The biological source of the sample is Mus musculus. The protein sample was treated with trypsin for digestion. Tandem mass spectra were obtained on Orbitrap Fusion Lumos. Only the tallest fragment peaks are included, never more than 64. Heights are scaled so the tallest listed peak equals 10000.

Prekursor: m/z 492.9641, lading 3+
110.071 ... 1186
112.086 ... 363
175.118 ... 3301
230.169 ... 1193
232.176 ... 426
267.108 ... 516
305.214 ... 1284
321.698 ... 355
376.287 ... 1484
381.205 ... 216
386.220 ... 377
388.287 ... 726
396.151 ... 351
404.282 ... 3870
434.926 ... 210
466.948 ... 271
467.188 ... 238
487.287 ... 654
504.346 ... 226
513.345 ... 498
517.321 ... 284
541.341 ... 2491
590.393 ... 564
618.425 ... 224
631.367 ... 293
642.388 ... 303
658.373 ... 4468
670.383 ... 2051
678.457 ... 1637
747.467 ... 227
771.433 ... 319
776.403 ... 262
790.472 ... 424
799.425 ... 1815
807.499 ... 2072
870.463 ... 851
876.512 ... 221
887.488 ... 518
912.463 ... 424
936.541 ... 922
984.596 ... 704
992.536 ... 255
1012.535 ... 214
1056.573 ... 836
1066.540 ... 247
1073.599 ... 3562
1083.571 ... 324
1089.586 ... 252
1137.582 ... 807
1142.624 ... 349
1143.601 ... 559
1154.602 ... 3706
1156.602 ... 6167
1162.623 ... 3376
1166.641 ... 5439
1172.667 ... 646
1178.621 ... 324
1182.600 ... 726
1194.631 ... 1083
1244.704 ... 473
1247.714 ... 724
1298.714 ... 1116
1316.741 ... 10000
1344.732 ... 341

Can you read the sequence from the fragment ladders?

With m/z 492.9641 and charge 3+, the precursor has a neutral mass of 1475.870 Da.

The y series goes from the C-terminus, and its starting value is water plus a proton (19.018):
y1 175.118: +156.100 = R
y3 678.457: +503.339 = a gap that could be A + K(+304.21)
y4 807.499: +129.042 = E
y5 936.541: +129.042 = E
y6 1073.599: +137.058 = H
Whole peptide (MH+) minus the last y ion: 403.28 = V with the terminal +304.21

b ions: N-terminus first, starting mass one proton (1.007):
b1 404.282: +403.275 = V with the terminal +304.21
b2 541.341: +137.059 = H
b3 670.383: +129.042 = E
b4 799.425: +129.042 = E
b5 870.463: +71.038 = A
Taking water and the last b ion from MH+ leaves 588.40 = a gap that could be K(+304.21) + R

Between the cleavages of b 870.463 and y 175.118, by the precursor mass: 432.30 = K(+304.21)

Spectrum assigned to [TMTpro]-VHEEAK[TMTpro]R (calc. 1475.871 Da).

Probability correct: 0.99
Peak assignments:
- 175.118: y1
- 678.457: y3
- 807.499: y4
- 936.541: y5
- 1073.599: y6
- 404.282: b1
- 541.341: b2
- 670.383: b3
- 799.425: b4
- 870.463: b5
- 590.393: y2-NH3
- 790.472: y4-NH3
- 1056.573: y6-NH3
- 376.287: a1
- 513.345: a2
- 642.388: a3
- 771.433: a4
- 487.287: p-NH3^3
- 396.151: internal-HEE
- 467.188: internal-HEEA
- 110.071: immonium H
- 112.086: immonium R-NH3
- 305.214: tag ion